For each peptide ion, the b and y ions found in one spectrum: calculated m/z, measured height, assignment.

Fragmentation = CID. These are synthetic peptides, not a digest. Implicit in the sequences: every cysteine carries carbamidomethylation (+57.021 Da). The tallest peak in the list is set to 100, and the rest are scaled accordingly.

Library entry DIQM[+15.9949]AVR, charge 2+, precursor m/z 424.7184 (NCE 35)
(175.12,30%) [y1] (229.12,34%) [b2] (274.19,17%) [y2] (310.66,96%) [y5^2] (345.22,15%) [y3] (357.18,15%) [b3] (367.20,6%) [y6^2] (492.26,38%) [y4] (504.21,10%) [b4] (575.25,14%) [b5]
(620.32,100%) [y5] (674.32,33%) [b6]

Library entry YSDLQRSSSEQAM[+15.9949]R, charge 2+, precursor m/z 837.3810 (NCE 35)
(366.13,4%) [b3] (393.19,1%) [y3] (469.22,1%) [b8^2] (521.25,9%) [y4] (598.28,1%) [y10^2] (607.27,1%) [b5] (650.29,1%) [y5] (654.82,100%) [y11^2] (676.81,1%) [b12^2] (712.33,10%) [y12^2]
(737.32,3%) [y6] (750.33,1%) [b13^2] (763.37,17%) [b6] (824.36,4%) [y7] (850.41,2%) [b7] (911.39,6%) [y8] (937.44,2%) [b8] (1024.47,2%) [b9] (1153.51,22%) [b10] (1281.57,4%) [b11]
(1352.61,4%) [b12] (1499.64,4%) [b13]

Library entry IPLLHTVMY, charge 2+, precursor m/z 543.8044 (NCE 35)
(182.08,63%) [y1] (211.14,6%) [b2] (313.12,47%) [y2] (324.23,4%) [b3] (338.21,2%) [b6^2] (387.75,14%) [b7^2] (412.19,100%) [y3] (437.31,4%) [b4] (438.74,11%) [y7^2] (453.27,61%) [b8^2]
(487.26,83%) [y8^2] (513.24,9%) [y4] (574.37,6%) [b5] (650.30,4%) [y5] (675.42,6%) [b6] (763.38,3%) [y6] (774.49,65%) [b7] (876.46,11%) [y7] (905.53,77%) [b8] (973.52,8%) [y8]

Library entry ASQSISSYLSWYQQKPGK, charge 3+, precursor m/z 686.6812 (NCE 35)
(204.13,1%) [y2] (215.14,1%) [y4^2] (279.17,1%) [y5^2] (287.14,2%) [b3] (301.19,1%) [y3] (343.20,1%) [y6^2] (374.17,3%) [b4] (424.73,1%) [y7^2] (429.28,1%) [y4] (487.25,7%) [b5]
(517.77,1%) [y8^2] (557.34,2%) [y5] (561.29,4%) [y9^2] (574.28,4%) [b6] (617.83,1%) [y10^2] (661.32,4%) [b7] (685.40,1%) [y6] (699.36,5%) [y11^2] (742.88,13%) [y12^2] (786.40,100%) [y13^2]
(824.38,1%) [b8] (842.94,29%) [y14^2] (848.46,1%) [y7] (886.45,84%) [y15^2] (927.95,1%) [b16^2] (937.46,1%) [b9] (950.48,35%) [y16^2] (956.47,1%) [b17^2] (994.00,1%) [y17^2] (1024.49,1%) [b10]
(1034.54,1%) [y8] (1121.57,1%) [y9] (1210.57,1%) [b11] (1484.75,1%) [y12] (1629.75,1%) [b14]

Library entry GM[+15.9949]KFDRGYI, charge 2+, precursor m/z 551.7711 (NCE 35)
(205.06,11%) [b2] (295.17,4%) [y2] (298.13,1%) [b5^2] (312.16,1%) [y5^2] (333.16,6%) [b3] (352.19,2%) [y3] (376.18,6%) [b6^2] (404.69,3%) [b7^2] (449.74,77%) [y7^2] (480.23,11%) [b4]
(486.22,86%) [b8^2] (508.29,32%) [y4] (523.26,14%) [y8^2] (595.25,18%) [b5] (623.31,39%) [y5] (751.36,8%) [b6] (770.38,100%) [y6] (808.38,5%) [b7] (898.48,39%) [y7] (971.44,10%) [b8]

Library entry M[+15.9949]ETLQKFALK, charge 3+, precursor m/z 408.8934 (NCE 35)
(147.11,19%) [y1] (166.12,3%) [y3^2] (239.65,17%) [y4^2] (260.20,25%) [y2] (277.09,23%) [b2] (303.70,59%) [y5^2] (331.23,38%) [y3] (367.73,28%) [y6^2] (374.19,9%) [b6^2] (378.13,5%) [b3]
(424.27,20%) [y7^2] (447.72,6%) [b7^2] (474.80,100%) [y8^2] (478.30,67%) [y4] (483.24,7%) [b8^2] (491.22,10%) [b4] (539.32,72%) [y9^2] (539.78,32%) [b9^2] (606.40,13%) [y5] (619.28,11%) [b5]
(734.46,2%) [y6] (747.37,2%) [b6] (894.44,1%) [b7] (948.59,2%) [y8] (965.48,6%) [b8]

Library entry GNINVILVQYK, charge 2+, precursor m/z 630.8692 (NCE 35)
(172.07,1%) [b2] (285.16,6%) [b3] (310.18,13%) [y2] (382.24,4%) [y6^2] (399.20,4%) [b4] (431.77,1%) [y7^2] (438.23,56%) [y3] (488.79,1%) [y8^2] (498.27,43%) [b5] (537.30,55%) [y4]
(545.34,13%) [y9^2] (602.36,3%) [y10^2] (611.35,17%) [b6] (650.39,46%) [y5] (724.44,24%) [b7] (763.47,100%) [y6] (823.50,38%) [b8] (862.54,18%) [y7] (951.56,11%) [b9] (976.58,31%) [y8]
(1089.67,4%) [y9] (1114.63,6%) [b10] (1203.71,1%) [y10]

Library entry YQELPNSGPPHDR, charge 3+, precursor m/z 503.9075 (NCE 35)
(175.12,1%) [y1] (214.11,1%) [y3^2] (262.63,1%) [y4^2] (290.15,1%) [y2] (292.13,23%) [b2] (311.16,6%) [y5^2] (339.67,2%) [y6^2] (383.19,2%) [y7^2] (421.17,7%) [b3] (427.20,1%) [y3]
(440.21,1%) [y8^2] (488.73,30%) [y9^2] (524.26,3%) [y4] (534.26,5%) [b4] (545.28,13%) [y10^2] (609.80,100%) [y11^2] (610.79,22%) [b11^2] (621.31,7%) [y5] (631.31,1%) [b5] (668.30,1%) [b12^2]
(673.83,5%) [y12^2] (678.33,3%) [y6] (745.35,1%) [b6] (765.36,2%) [y7] (832.38,1%) [b7] (879.41,1%) [y8] (889.41,1%) [b8] (976.46,2%) [y9] (986.46,1%) [b9] (1089.54,1%) [y10]

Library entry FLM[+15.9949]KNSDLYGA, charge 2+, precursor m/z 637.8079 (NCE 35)
(261.16,6%) [b2] (310.14,22%) [y3] (369.19,1%) [b6^2] (408.20,7%) [b3] (423.22,4%) [y4] (426.70,1%) [b7^2] (434.21,1%) [y8^2] (483.24,11%) [b8^2] (507.73,14%) [y9^2] (536.29,4%) [b4]
(538.25,5%) [y5] (564.77,100%) [b9^2] (593.28,69%) [b10^2] (625.28,4%) [y6] (650.33,3%) [b5] (737.37,5%) [b6] (739.33,1%) [y7] (852.39,10%) [b7] (867.42,10%) [y8] (965.48,59%) [b8]
(1014.46,19%) [y9] (1127.54,1%) [y10] (1128.54,12%) [b9]

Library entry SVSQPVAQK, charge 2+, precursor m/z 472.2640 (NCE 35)
(147.11,5%) [y1] (187.11,34%) [b2] (223.14,1%) [y4^2] (274.14,15%) [b3] (275.17,6%) [y2] (335.70,3%) [y6^2] (346.21,12%) [y3] (379.21,58%) [y7^2] (402.20,21%) [b4] (428.75,5%) [y8^2]
(445.28,9%) [y4] (499.25,2%) [b5] (542.33,96%) [y5] (598.32,7%) [b6] (669.36,6%) [b7] (670.39,19%) [y6] (757.42,100%) [y7] (797.42,11%) [b8]

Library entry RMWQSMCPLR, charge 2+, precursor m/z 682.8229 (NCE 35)
(288.15,8%) [b2] (288.20,8%) [y2] (345.16,2%) [b5^2] (382.18,1%) [y6^2] (385.26,28%) [y3] (410.68,7%) [b6^2] (446.21,7%) [y7^2] (474.23,12%) [b3] (490.70,3%) [b7^2] (545.29,15%) [y4]
(595.77,8%) [b9^2] (602.29,30%) [b4] (676.33,34%) [y5] (689.32,12%) [b5] (763.36,43%) [y6] (820.36,37%) [b6] (891.42,29%) [y7] (980.39,100%) [b7] (1077.44,55%) [b8] (1077.50,55%) [y8]
(1190.53,100%) [b9] (1208.54,76%) [y9]